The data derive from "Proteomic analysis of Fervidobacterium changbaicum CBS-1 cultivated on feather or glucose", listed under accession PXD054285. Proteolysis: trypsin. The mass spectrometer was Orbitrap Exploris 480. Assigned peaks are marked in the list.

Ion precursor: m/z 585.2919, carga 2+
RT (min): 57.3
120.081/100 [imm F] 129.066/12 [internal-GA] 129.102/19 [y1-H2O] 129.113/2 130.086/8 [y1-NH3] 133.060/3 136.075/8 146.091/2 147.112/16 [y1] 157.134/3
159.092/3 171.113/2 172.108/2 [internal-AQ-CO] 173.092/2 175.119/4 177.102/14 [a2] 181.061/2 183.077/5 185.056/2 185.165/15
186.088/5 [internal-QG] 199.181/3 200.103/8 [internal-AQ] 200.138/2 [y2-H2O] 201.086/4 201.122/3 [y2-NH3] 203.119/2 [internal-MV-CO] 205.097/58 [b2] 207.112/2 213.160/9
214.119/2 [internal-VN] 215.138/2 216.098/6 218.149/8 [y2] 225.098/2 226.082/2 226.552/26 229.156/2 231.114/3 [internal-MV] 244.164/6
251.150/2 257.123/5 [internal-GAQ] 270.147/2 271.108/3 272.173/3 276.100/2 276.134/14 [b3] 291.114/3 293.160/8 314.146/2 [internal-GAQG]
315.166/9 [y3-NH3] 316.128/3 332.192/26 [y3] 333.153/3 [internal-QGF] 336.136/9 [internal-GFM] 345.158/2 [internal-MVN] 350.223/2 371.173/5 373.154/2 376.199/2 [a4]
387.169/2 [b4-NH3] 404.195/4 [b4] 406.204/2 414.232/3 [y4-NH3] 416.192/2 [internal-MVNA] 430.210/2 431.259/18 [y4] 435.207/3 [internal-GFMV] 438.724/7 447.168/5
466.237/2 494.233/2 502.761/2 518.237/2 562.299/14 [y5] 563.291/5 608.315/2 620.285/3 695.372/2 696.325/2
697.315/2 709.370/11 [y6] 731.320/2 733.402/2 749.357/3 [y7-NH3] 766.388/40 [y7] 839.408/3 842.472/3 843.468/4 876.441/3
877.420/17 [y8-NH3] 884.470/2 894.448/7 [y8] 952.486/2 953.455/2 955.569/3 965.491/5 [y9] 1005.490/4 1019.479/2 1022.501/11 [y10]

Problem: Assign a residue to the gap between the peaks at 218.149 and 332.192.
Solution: A residue mass of 114.043, that of asparagine (N), matches the observed gap of 114.043.

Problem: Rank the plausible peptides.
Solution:
1) FGAQGFMVNAK [99%]